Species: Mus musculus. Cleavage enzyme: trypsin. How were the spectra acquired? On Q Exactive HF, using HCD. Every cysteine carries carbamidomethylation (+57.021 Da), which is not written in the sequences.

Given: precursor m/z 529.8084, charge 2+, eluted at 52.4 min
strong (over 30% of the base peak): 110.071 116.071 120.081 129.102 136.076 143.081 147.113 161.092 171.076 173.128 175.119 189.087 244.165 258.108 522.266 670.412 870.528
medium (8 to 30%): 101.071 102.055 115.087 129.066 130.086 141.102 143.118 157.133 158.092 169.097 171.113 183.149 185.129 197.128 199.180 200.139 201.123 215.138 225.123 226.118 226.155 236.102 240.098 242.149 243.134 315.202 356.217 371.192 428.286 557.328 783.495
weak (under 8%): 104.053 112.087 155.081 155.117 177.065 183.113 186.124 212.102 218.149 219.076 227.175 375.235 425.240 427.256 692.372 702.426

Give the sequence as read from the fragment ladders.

Precursor record: m/z 529.8084 | charge 2+ | neutral mass 1057.602 Da.

Reading the y ions from the C-terminus, with water plus a proton (19.018) as the start:
y1 147.113: +128.095 = K
y2 244.165: +97.052 = P
y3 315.202: +71.037 = A
y4 428.286: +113.084 = L/I
y5 557.328: +129.042 = E
y6 670.412: +113.084 = L/I
y7 783.495: +113.083 = L/I
y8 870.528: +87.033 = S
End of the y ladder to MH+: 188.08 = a gap that fits G + M, or S + T (order open)

Putting the steps together: {188.08}SLLELAPK. This is not a full sequence. L is written for L/I.

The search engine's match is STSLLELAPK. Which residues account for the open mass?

188.08: ST, 188.080 by calculation
Total: 1057.602 Da calculated, 1057.602 Da from the precursor.

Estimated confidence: secure
Annotation:
147.113	y1
244.165	y2
315.202	y3
428.286	y4
557.328	y5
670.412	y6
783.495	y7
870.528	y8
189.087	b2
129.102	y1-H2O
130.086	y1-NH3
226.155	y2-H2O
427.256	y8-NH3 2+
171.076	b2-H2O
258.108	b3-H2O
371.192	b4-H2O
161.092	a2
356.217	internal LLE
102.055	immonium E